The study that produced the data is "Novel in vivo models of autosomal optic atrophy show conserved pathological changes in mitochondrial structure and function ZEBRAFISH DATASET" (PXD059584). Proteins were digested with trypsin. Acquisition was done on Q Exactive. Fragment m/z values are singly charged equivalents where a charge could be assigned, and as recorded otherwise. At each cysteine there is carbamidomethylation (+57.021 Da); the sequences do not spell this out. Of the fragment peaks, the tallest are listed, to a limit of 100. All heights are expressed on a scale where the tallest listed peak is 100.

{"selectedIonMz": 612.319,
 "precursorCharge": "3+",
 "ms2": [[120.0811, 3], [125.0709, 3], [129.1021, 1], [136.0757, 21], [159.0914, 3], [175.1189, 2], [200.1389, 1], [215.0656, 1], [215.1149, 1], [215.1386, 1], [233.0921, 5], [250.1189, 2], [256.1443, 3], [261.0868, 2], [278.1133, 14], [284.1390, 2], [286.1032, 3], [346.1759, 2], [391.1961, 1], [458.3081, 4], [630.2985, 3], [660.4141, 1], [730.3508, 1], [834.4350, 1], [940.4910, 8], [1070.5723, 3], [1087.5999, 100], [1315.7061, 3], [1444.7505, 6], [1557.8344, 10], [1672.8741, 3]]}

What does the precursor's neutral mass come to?
Taking the proton mass 1.00728 off the m/z and then multiplying by 3 gives 1833.935 Da.

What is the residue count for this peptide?
It contains 15 residues.

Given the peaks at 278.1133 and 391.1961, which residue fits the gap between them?
The gap is 113.0828, which matches leucine or isoleucine (L/I), residue mass 113.0841.

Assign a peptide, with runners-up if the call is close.
YNIELDPRFNDILGR, secure, 99%

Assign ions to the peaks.
175.1189,y1 +R
458.3081,y4 +ILG
834.4350,y7 +FND
1087.5999,y9 +PR
1315.7061,y11 +LD
1444.7505,y12 +E
1557.8344,y13 +I
278.1133,b2 +YN
391.1961,b3 +I
215.1149,y2-NH3
1070.5723,y9-NH3
261.0868,b2-NH3
250.1189,a2
630.2985,int. PRFND
120.0811,Imm-F
136.0757,Imm-Y

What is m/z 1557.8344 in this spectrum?
m/z 1557.8344 is due to y13, that is, the last 13 residues (IELDPRFNDILGR), charge 1+.

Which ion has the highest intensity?
m/z 1087.5999 is labelled y9, which refers to the last 9 residues (PRFNDILGR), charge 1+.

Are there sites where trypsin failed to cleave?
1 in total, after R8.

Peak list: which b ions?
b2 and b3.